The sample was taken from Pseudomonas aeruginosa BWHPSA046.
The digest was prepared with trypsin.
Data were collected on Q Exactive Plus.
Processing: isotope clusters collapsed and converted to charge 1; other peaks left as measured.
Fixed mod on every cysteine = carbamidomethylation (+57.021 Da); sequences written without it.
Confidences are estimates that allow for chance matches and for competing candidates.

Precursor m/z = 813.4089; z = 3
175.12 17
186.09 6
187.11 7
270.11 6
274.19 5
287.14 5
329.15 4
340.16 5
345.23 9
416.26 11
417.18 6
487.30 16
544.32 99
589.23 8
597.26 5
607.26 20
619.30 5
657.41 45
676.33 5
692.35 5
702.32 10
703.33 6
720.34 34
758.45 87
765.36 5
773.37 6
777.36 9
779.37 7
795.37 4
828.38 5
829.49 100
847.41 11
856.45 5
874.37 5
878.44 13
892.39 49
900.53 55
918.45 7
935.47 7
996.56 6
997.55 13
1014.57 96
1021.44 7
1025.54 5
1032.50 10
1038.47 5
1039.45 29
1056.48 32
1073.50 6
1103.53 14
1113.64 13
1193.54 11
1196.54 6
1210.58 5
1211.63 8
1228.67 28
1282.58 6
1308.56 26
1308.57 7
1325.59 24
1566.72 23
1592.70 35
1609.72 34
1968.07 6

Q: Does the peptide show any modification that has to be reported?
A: Yep: oxidation on M3 and carbamylation on K11.

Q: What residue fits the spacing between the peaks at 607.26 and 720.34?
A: Subtraction gives 113.08, which matches the residue mass of leucine or isoleucine (L/I) (113.08).

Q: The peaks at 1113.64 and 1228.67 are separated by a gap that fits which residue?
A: Delta = 115.03; match: aspartate (D) (residue mass 115.03).

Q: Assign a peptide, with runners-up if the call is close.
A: TPM(ox)GGFLGDFK(carb)DVNAATLGAAAVR
Certainty: highly likely, 90%
Also possible: none

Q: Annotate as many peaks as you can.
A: 175.12 = y1; 186.09 = internal NA; 274.19 = y2; 287.14 = internal K(carb)D; 329.15 = internal DVN; 345.23 = y3; 416.26 = y4; 487.30 = y5; 544.32 = y6; 597.26 = b11-NH3++; 607.26 = b6; 657.41 = y7; 692.35 = a7; 702.32 = b7-H2O; 720.34 = b7; 758.45 = y8; 777.36 = b8; 828.38 = b9-CH4SO; 829.49 = y9; 874.37 = b9-H2O; 892.39 = b9; 900.53 = y10; 996.56 = y11-H2O; 997.55 = y11-NH3; 1014.57 = y11; 1021.44 = b10-H2O; 1039.45 = b10; 1113.64 = y12; 1193.54 = b11-NH3; 1211.63 = y13-NH3; 1228.67 = y13; 1308.56 = b12-NH3; 1325.59 = b12; 1592.70 = b15-NH3; 1609.72 = b15